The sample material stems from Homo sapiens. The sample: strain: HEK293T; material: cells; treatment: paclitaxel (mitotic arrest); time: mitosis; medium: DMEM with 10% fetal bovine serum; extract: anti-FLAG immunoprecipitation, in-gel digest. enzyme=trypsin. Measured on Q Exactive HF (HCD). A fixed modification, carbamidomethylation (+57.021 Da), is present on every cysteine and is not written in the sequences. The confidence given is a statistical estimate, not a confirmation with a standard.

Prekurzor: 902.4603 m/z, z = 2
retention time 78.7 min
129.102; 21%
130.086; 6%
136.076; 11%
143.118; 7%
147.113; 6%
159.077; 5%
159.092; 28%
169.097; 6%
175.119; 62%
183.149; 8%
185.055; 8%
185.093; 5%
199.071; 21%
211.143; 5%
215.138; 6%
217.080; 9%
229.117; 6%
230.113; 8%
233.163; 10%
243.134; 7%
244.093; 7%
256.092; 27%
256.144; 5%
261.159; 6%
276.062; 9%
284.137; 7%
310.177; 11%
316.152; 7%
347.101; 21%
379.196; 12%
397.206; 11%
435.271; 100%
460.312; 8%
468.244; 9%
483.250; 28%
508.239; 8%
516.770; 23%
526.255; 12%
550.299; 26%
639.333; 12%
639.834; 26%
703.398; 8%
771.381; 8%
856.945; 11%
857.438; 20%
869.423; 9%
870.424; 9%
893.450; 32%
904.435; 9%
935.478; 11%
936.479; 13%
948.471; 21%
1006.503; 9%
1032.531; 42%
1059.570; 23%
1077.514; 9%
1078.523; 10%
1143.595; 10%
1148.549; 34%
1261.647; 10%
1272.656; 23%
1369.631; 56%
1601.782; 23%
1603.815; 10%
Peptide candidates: {"(-17.03)-QVVSELAECVRDFLR": 0.99}
Modified residues: cyclisation to pyroglutamate on the N-terminus
Molecular formula: C78H126N22O25S
Monoisotopic mass: 1802.8985 Da
Precursor error: +4.2 ppm
From protein: Gem-associated protein 4 (GEMIN4, P57678)
Protein positions: 374-388
Species: Homo sapiens
Neutral mass: 1802.906 Da
Order not fixed by the main ion series: Q1-V3, A7-E8, C9-R11, F13-L14
Fragment ions:
175.119: y1
435.271: y3
550.299: y4
483.250: y7^2
639.834: y10^2
310.177: b3
397.206: b4
526.255: b5
639.333: b6
1369.631: b12
948.471: y7-NH3
1077.514: y8-NH3
1148.549: y9-NH3
1261.647: y10-NH3
379.196: b4-H2O
508.239: b5-H2O
893.450: parent-H2O^2
199.071: SE-H2O internal
215.138: EL-CO internal
217.080: SE internal
233.163: FL-CO internal
243.134: EL internal
261.159: FL internal
316.152: VSE internal
1078.523: y8-NH3 isotope